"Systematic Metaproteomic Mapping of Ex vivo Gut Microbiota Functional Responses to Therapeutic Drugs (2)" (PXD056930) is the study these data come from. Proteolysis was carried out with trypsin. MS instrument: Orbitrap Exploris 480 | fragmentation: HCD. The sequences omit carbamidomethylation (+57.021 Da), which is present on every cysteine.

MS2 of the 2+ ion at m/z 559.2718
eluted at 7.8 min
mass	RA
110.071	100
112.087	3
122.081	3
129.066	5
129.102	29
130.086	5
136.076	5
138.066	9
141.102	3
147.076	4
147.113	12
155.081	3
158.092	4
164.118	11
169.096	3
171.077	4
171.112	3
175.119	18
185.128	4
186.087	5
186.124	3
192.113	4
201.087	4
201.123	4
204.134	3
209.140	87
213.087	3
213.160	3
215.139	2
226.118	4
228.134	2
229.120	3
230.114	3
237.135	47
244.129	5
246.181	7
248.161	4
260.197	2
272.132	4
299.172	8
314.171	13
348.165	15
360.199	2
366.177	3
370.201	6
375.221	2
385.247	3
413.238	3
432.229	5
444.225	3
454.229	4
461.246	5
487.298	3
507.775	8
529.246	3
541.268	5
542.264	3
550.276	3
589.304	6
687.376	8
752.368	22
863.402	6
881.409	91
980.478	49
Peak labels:
175.119,y1 +R
360.199,y3 +AN
461.246,y4 +T
589.304,y5 +Q
752.368,y6 +Y
881.409,y7 +E
980.478,y8 +V
237.135,b2 +HV
366.177,b3 +E
158.092,y1-NH3
272.132,y2-NH3
444.225,y4-NH3
863.402,y7-H2O
348.165,b3-H2O
209.140,a2
186.087,int(AN)
201.123,int(VE-CO)
229.120,int(VE)
230.114,int(QT)
110.071,Imm-H
112.087,Imm-R-NH3
136.076,Imm-Y
Proposed peptide: HVEYQTANR
Probability correct: 0.99
PTMs: none; Mass error: -1.9 ppm; Explained intensity: 68%; Bonds covered: 7 of 8